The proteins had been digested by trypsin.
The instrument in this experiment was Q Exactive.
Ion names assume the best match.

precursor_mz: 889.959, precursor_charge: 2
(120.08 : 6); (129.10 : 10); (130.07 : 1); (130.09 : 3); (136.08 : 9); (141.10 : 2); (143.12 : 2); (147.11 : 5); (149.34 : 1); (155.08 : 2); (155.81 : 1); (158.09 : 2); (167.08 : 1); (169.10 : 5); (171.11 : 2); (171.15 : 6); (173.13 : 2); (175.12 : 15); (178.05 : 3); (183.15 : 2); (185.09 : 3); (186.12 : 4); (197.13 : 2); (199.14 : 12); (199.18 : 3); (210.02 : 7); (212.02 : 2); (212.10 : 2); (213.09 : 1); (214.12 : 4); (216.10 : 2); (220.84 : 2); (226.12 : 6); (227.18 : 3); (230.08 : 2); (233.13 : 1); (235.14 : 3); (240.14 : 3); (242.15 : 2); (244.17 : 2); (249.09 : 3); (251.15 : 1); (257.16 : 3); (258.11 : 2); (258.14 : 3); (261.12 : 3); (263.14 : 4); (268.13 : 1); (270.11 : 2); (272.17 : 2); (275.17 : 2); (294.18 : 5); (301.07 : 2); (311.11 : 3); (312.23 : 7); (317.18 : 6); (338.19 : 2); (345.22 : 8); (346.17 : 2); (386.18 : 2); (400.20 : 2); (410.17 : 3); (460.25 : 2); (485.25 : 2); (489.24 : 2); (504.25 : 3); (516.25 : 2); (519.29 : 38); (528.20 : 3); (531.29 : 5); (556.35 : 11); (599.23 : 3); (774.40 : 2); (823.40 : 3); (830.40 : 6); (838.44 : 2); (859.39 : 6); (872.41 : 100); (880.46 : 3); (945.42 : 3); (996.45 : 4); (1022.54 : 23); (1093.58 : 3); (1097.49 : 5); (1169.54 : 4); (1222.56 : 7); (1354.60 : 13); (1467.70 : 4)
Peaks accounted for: 175.12 [y_1+] | 338.19 [y_2+] | 485.25 [y_3+] | 859.39 [y_7+] | 996.45 [y_8+] | 1097.49 [y_9+] | 1354.60 [y_12+] | 1467.70 [y_13+] | 199.14 [b_2+] | 312.23 [b_3+] | 158.09 [y_1-NH3+] | 171.15 [a_2+] | 120.08 [Imm-F] | 136.08 [Imm-Y]
Best match: VVLLGEATHGTSEFYR
Confidence: 99%
Monoisotopic mass: 1777.8999 Da
Precursor neutral mass: 1777.903 Da